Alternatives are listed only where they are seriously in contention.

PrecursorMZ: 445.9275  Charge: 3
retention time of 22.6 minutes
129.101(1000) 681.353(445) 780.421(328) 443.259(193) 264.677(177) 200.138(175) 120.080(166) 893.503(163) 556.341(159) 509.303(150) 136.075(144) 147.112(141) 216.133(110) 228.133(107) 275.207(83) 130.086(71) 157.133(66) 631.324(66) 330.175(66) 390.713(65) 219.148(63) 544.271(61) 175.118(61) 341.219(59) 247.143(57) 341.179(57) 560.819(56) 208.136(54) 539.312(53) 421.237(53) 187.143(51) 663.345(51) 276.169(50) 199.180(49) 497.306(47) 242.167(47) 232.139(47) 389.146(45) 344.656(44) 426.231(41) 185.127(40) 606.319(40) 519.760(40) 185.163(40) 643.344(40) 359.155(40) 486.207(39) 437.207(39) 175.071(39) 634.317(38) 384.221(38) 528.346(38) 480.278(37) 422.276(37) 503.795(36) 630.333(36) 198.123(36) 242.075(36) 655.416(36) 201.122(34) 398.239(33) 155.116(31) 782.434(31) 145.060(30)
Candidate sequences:
  SKNLLVD(cam)SFKK (confidence 90%)
Molecular formula: C60H102N16O18
Matched intensity: 69%
Bond coverage: 9 of 10
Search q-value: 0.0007
What each peak is: Imm-F = 120.080, y1-H2O = 129.101, y1-NH3 = 130.086, y1 = 147.112, b2-H2O = 198.123, internal-NL-CO = 200.138, b2 = 216.133, internal-NL = 228.133, y2 = 275.207, internal-FK = 276.169, b3 = 330.175, y5^2+ = 341.179, internal-NLL = 341.219, internal-VD(cam)S = 359.155, y6^2+ = 390.713, y3 = 422.276, b4-NH3 = 426.231, b4 = 443.259, y8^2+ = 503.795, y4 = 509.303, a5 = 528.346, b5-NH3 = 539.312, b5 = 556.341, y9^2+ = 560.819, b6 = 655.416, y5-H2O = 663.345, y5 = 681.353, y6 = 780.421, y7 = 893.503

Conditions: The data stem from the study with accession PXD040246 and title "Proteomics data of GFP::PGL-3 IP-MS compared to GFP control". Biological source: Caenorhabditis elegans. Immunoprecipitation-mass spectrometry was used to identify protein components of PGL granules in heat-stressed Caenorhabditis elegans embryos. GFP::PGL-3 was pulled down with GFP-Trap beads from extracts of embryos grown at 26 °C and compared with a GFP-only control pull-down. Sample conditions: material: embryos; treatment: heat stress (26 °C); extract: GFP-Trap immunoprecipitation. Protease used: trypsin. Instrument: Orbitrap Exploris 480, HCD.